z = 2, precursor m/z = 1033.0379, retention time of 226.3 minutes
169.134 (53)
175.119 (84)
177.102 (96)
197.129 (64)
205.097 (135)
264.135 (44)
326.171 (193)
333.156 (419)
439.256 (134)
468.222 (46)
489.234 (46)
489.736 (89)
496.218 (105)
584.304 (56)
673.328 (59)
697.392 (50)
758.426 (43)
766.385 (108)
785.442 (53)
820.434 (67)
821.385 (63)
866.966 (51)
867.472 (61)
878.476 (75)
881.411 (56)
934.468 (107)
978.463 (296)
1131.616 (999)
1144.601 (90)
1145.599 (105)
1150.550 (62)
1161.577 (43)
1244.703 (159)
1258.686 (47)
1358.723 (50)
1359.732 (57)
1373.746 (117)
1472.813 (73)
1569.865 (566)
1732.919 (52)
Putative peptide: GFQYPVEIPGVSNLEFLR [confident]
Modified residues: none
Monoisotopic mass: 2064.0680 Da
Matched intensity: 74%
Bonds covered: 9 of 17
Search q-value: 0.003
Precursor neutral mass: 2064.061 Da
Order not fixed by the main ion series: G1-F2, P9-V11, S12-L17
Peak assignments: int(PV-CO) = 169.134 | y1 = 175.119 | a2 = 177.102 | int(PV) = 197.129 | b2 = 205.097 | int(PVE) = 326.171 | b3 = 333.156 | int(PVEI) = 439.256 | a4 = 468.222 | int(YPVE) = 489.234 | b4 = 496.218 | y14^2+ = 785.442 | b7 = 821.385 | y15^2+ = 866.966 | y15^2+ 13C = 867.472 | y7 = 878.476 | b8 = 934.468 | y10 = 1131.616 | y11 = 1244.703 | y12 = 1373.746 | y13 = 1472.813 | y14 = 1569.865 | y15 = 1732.919

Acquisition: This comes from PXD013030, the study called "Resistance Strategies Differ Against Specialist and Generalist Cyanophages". The sample: organism: Synechococcus; treatment: cyanophage infection. Digest: trypsin. Fragmentation by HCD; spectra measured on Q Exactive.